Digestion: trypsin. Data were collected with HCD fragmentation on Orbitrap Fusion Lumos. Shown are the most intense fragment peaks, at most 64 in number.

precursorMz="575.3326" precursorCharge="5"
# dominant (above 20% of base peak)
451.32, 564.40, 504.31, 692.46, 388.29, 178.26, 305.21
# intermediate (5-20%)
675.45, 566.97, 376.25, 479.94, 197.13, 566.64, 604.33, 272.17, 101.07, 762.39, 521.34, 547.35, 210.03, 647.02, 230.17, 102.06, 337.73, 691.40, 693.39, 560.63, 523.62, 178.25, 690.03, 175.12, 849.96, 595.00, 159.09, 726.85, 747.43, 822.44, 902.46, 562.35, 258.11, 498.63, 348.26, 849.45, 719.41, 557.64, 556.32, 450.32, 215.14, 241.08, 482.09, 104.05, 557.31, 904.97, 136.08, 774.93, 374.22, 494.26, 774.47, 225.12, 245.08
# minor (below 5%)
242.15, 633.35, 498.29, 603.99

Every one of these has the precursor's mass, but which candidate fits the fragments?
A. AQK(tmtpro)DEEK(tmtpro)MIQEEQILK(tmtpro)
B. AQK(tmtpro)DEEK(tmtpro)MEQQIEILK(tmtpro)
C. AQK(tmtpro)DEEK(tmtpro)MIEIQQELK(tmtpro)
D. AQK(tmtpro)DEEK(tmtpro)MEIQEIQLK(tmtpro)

Chosen: D (AQK(tmtpro)DEEK(tmtpro)MEIQEIQLK(tmtpro)).

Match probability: 99%
Assigned peaks:
ion	m/z
y(1)	451.32
y(2)	564.40
y(3)	692.46
b(4)	747.43
b(4) 2+	374.22
b(7) 2+	719.41
b(7) 3+	479.94
b(8) 3+	523.62
b(9) 2+	849.45
b(9) 3+	566.64
b(10) 3+	604.33
b(11) 3+	647.02
b(12) 3+	690.03
b(6)-H2O 2+	494.26
int EEK(tmtpro)	691.40
int EK(tmtpro)M	693.39
int EEK(tmtpro)M	822.44
imm. Q	101.07
imm. E	102.06
imm. M	104.05
tag ion	305.21
b(9) 3+ isotope	566.97
b(9) 2+ isotope	849.96